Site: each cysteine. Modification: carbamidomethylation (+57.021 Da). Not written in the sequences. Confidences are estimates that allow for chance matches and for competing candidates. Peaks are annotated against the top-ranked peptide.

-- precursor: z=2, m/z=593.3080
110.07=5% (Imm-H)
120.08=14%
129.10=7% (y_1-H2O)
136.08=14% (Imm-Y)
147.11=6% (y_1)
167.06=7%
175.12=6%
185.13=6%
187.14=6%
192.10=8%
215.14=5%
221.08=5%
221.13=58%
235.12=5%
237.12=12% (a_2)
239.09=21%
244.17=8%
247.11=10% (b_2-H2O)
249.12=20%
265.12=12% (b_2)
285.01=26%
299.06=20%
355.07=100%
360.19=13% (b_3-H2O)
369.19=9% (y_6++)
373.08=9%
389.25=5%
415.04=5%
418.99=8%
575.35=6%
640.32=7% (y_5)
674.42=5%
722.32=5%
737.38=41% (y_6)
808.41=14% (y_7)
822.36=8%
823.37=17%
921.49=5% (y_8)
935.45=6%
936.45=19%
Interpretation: YTIAPPQMHK
Conf.: 99%
Could also be: nothing close
Elemental formula: C54H84N14O14S | Calculated monoisotopic mass: 1184.6012 Da | Error: +0.2 ppm | Backbone bonds with an ion: 5 of 9 | Protein: Translation initiation factor 2, beta subunit (EIF-2beta) (A0A0F7SKF7) | Measured neutral mass: 1184.601 Da

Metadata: The biological material was derived from Phaffia rhodozyma. Experimental condition: strain: CBS 6938; genotype: wild type; material: cells; time: 12 h culture; extract: K-ε-GG ubiquitin remnant peptide enrichment. Digestion: trypsin. MS2 spectra: HCD, acquired on Q Exactive HF-X.